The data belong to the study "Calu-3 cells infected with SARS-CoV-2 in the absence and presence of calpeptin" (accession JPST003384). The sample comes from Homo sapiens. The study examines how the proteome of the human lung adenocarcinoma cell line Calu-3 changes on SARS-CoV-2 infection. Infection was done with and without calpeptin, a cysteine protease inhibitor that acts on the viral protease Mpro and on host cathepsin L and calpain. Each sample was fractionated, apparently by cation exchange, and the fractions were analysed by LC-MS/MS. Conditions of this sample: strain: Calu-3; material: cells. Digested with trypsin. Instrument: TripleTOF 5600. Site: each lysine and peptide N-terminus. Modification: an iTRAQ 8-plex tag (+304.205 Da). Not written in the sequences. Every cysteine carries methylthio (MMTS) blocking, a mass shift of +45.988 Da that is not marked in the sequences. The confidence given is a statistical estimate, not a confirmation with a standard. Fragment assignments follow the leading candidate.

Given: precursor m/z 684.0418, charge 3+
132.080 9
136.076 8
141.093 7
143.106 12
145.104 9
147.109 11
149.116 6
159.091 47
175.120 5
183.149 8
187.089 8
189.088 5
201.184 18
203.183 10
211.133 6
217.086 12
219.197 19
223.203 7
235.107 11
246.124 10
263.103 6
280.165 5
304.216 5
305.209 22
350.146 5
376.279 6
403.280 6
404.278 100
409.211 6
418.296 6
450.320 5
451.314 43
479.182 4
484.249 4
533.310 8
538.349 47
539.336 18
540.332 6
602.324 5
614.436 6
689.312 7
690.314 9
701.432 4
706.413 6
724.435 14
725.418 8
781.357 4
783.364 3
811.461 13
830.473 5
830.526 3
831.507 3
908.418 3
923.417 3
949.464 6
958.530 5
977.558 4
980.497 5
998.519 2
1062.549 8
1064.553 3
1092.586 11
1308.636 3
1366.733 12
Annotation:
451.314,y1 +K
538.349,y2 +S
724.435,y3 +W
811.461,y4 +S
958.530,y5 +F
404.278,b1 +V
977.558,b6
1092.586,b7 +D
706.413,y3-H2O
235.107,FS internal
263.103,FD internal
689.312,PLSEFD internal
159.091,Imm-W
Suggested sequence: VPLSEFDFSWSK (confidence 99%)
Theoretical neutral mass: 2049.1033 Da
Explained intensity: 46%
Cleavages seen: 7 of 11
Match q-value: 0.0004
Observed mass: 2049.104 Da
Residues whose order the peaks leave open: P2-F6